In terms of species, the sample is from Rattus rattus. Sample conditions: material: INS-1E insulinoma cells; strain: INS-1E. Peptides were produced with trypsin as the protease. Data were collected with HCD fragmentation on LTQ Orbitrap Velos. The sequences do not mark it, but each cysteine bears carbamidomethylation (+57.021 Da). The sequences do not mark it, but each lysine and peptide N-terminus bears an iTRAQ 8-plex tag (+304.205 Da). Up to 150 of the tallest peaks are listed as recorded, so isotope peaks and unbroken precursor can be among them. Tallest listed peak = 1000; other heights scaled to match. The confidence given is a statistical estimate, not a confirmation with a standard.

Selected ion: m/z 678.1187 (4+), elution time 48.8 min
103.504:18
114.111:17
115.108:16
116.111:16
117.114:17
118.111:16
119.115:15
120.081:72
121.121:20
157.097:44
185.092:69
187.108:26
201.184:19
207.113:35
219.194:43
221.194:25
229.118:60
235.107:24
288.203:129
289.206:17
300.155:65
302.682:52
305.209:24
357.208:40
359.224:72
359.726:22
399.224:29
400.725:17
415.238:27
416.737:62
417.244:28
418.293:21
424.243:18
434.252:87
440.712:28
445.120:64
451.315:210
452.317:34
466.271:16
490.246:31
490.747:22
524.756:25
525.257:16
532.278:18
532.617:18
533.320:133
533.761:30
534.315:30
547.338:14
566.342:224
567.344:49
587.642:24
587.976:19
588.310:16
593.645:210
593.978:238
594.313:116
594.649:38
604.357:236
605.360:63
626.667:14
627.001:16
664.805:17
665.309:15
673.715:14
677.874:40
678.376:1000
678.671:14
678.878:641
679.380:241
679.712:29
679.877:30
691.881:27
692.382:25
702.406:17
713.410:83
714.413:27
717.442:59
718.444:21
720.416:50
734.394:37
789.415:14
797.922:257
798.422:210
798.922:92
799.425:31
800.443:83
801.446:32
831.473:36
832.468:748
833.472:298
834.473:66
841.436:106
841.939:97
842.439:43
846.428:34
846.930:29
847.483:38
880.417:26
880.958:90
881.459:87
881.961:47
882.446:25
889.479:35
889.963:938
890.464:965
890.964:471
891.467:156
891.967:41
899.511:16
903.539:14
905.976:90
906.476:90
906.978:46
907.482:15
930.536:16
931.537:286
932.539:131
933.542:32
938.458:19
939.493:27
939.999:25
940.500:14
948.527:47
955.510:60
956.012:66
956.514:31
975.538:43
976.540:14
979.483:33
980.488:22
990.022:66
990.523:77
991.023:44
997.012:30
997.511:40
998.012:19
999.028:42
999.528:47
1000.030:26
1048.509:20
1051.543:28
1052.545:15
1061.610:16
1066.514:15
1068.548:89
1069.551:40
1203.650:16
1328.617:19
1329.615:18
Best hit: EVALDVPSPDRTPEVSFDK
ID confidence: 99%
Next best: -
Monoisotopic mass: 2708.4482 Da | Protein: Complex I intermediate-associated protein 30, mitochondrial (Ndufaf1, A6HPG9) | Location: 67-85 | Precursor neutral mass: 2708.446 Da | Order not shown by the fragments: P7-S8, P9-D10, R11-E14
Fragment ions: 114.111: reporter ion, 115.108: reporter ion, 116.111: reporter ion, 117.114: reporter ion, 118.111: reporter ion, 119.115: reporter ion, 121.121: reporter ion, 157.097: PS-CO internal, 185.092: PS internal, 187.108: VS internal, 207.113: SF-CO internal, 229.118: LD internal, 235.107: SF internal, 300.155: ALD internal, 305.209: tag ion, 357.208: y3²⁺, 399.224: VALD internal, 400.725: y4²⁺, 434.252: b1, 451.315: y1, 452.317: y1 isotope, 532.278: y11³⁺, 532.617: y11³⁺ isotope, 533.320: b2, 534.315: b2 isotope, 566.342: y2, 567.344: y2 isotope, 593.645: y13³⁺, 593.978: y13³⁺ isotope, 594.313: y13³⁺ 2nd isotope, 594.649: y13³⁺ 3rd isotope, 604.357: b3, 605.360: b3 isotope, 626.667: y14³⁺, 627.001: y14³⁺ isotope, 691.881: y9²⁺, 692.382: y9²⁺ isotope, 713.410: y3, 714.413: y3 isotope, 717.442: b4, 718.444: b4 isotope, 789.415: y11-NH3²⁺, 797.922: y11²⁺, 798.422: y11²⁺ isotope, 798.922: y11²⁺ 2nd isotope, 799.425: y11²⁺ 3rd isotope, 800.443: y4, 801.446: y4 isotope, 832.468: b5, 833.472: b5 isotope, 834.473: b5 2nd isotope, 880.958: y13-H2O²⁺, 881.459: y13-H2O²⁺ isotope, 881.961: y13-H2O²⁺ 2nd isotope, 889.963: y13²⁺, 890.464: y13²⁺ isotope, 890.964: y13²⁺ 2nd isotope, 891.467: y13²⁺ 3rd isotope, 899.511: y5, 903.539: a6, 905.976: b14²⁺, 906.476: b14²⁺ isotope, 906.978: b14²⁺ 2nd isotope, 907.482: b14²⁺ 3rd isotope, 931.537: b6, 932.539: b6 isotope, 933.542: b6 2nd isotope, 939.493: y14²⁺, 939.999: y14²⁺ isotope, 940.500: y14²⁺ 2nd isotope, 955.510: b15²⁺, 956.012: b15²⁺ isotope, 956.514: b15²⁺ 2nd isotope, 990.022: b16-H2O²⁺, 990.523: b16-H2O²⁺ isotope, 991.023: b16-H2O²⁺ 2nd isotope, 997.012: y15²⁺, 997.511: y15²⁺ isotope, 998.012: y15²⁺ 2nd isotope, 999.028: b16²⁺, 999.528: b16²⁺ isotope, 1000.030: b16²⁺ 2nd isotope